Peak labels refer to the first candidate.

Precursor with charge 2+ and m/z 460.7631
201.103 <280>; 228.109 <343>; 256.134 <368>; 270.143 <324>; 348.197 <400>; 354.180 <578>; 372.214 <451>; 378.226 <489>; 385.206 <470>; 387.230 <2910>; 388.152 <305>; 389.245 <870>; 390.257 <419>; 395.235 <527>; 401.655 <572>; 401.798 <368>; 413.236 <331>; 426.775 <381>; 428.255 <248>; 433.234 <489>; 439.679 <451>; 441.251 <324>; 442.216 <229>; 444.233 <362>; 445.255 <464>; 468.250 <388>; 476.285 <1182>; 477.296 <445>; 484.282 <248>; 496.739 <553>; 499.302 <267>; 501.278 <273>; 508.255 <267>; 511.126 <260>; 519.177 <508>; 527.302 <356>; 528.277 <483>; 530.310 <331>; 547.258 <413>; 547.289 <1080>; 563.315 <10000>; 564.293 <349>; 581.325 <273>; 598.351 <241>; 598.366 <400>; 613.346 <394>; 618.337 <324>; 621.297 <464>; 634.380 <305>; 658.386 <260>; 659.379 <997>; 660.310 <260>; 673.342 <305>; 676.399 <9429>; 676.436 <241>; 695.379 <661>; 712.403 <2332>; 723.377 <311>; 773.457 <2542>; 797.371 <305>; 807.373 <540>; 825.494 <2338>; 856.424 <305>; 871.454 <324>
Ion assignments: [(563.32, "y5"), (676.40, "y6"), (387.23, "y7^2"), (773.46, "y7"), (476.29, "y4"), (659.38, "y6-NH3"), (389.25, "y3"), (378.23, "y7-H2O^2"), (385.21, "internal PLSS"), (658.39, "y6-H2O")]
Best hit: FPLSSLTR
Conf.: firm, 99%
Other contenders: none
Modified residues: none | Formula: C42H69N11O12 | Calculated monoisotopic mass: 919.5127 Da | Matched intensity: 54% | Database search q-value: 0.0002 | Organism: Caulobacter vibrioides | Measured neutral mass: 919.512 Da

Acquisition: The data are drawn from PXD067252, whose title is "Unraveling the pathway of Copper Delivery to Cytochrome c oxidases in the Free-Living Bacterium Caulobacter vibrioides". The sample was obtained from Caulobacter vibrioides NA1000. Recorded for this sample: strain: NA1000; material: whole cells. Digestion protease: trypsin. Spectra from timsTOF Pro.